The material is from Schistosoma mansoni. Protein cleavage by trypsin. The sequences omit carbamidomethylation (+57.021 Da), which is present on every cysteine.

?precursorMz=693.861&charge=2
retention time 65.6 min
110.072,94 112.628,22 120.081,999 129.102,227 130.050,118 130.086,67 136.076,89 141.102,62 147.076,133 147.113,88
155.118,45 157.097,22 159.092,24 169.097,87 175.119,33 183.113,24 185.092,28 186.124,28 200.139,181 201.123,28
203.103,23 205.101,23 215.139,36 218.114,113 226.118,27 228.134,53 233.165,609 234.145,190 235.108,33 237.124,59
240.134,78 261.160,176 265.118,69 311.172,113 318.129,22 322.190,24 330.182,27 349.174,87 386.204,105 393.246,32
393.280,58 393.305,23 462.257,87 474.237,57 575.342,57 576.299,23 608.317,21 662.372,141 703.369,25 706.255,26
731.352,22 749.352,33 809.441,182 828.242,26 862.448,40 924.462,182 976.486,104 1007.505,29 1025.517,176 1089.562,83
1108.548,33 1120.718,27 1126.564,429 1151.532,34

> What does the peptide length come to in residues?
Length: 12 residues.

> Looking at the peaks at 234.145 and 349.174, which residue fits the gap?
The step is 115.029; aspartate (D) has residue mass 115.027 and matches it.

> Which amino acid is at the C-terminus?
Lysine [K].

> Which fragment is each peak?
120.08: immonium F
129.10: y(1)-H2O
130.09: y(1)-NH3
147.11: y(1)
183.11: int(SL-H2O)
185.09: int(TT-H2O)
201.12: int(SL)
203.10: int(TT)
215.14: int(LT)
233.17: a(2)
234.15: y(2)
235.11: int(FS)
261.16: b(2)
318.13: int(TTD)
349.17: y(3)
462.26: y(4)
575.34: y(5)
662.37: y(6)
809.44: y(7)
924.46: y(8)
1007.51: y(9)-H2O
1025.52: y(9)
1108.55: y(10)-H2O
1126.56: y(10)

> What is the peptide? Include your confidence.
- FLTTDFSLLDSK - 0.99

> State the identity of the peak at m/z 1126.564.
The peak at m/z 1126.564 is the ion y(10), which here means the last 10 residues (TTDFSLLDSK), charge 1+.

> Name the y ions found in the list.
y1, y2, y3, y4, y5, y6, y7, y8, y9 and y10.